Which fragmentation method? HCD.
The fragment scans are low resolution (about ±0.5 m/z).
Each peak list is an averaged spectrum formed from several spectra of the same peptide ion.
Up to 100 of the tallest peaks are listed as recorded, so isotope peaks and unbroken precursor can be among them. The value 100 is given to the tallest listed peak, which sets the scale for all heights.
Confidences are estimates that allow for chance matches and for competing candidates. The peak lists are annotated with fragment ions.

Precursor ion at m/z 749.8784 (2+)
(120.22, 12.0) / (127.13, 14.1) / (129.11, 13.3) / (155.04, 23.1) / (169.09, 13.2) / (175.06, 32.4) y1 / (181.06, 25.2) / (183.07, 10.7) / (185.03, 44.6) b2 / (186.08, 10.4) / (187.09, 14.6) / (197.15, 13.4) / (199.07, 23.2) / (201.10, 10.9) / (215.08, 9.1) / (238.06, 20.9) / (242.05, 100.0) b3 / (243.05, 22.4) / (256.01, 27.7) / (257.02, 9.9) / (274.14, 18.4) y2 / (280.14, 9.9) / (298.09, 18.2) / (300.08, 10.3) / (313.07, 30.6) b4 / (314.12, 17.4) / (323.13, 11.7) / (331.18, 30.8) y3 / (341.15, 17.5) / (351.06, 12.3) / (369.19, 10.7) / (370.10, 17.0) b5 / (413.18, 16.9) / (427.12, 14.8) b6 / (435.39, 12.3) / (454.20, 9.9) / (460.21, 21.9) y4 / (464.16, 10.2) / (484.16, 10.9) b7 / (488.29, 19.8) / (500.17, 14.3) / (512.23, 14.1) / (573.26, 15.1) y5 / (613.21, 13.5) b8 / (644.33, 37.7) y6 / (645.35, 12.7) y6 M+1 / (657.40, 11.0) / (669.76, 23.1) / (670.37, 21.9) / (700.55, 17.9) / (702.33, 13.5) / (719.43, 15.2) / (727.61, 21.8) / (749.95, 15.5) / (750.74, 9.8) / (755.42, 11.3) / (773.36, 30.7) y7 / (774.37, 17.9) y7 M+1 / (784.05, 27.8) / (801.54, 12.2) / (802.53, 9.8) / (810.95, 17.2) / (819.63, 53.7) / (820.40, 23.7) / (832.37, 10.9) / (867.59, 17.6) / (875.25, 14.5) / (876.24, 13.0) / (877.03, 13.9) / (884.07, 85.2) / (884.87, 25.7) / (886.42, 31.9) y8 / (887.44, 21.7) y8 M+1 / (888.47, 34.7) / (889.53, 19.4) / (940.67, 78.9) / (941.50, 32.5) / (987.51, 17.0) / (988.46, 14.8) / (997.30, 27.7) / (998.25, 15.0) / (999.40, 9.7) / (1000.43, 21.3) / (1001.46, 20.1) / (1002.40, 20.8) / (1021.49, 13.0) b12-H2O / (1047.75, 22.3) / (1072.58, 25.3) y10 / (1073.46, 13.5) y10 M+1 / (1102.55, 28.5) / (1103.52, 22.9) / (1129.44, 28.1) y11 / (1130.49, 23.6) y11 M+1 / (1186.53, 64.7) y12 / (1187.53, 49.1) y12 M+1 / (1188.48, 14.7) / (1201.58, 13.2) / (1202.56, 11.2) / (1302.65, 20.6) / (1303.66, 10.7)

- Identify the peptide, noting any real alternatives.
  [Acetyl]-AAGAGGGELEALEGVR, very strong

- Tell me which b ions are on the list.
  b2, b3, b4, b5, b6, b7 and b8.

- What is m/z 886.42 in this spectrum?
  The peak at m/z 886.42 comes from y8, that is, the last 8 residues (LEALEGVR), charge 1+.

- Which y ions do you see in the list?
  y1, y2, y3, y4, y5, y6, y7, y8, y10, y11 and y12.